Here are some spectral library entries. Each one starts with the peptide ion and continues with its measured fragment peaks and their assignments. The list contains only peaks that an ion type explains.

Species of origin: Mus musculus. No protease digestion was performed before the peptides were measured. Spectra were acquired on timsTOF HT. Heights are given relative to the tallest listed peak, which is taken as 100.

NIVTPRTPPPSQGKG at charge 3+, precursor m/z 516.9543
200.138/8 = a2+
228.135/6 = b2+
261.153/3 = y3+
314.184/4 = int QGK
561.307/9 = y11++
573.299/9 = y6+
611.834/16 = y12++
652.355/7 = y13-H2O++
661.366/100 = y13++
670.347/5 = y7+
767.415/4 = y8+
1121.617/3 = y11+
Certainty: near certain, 99%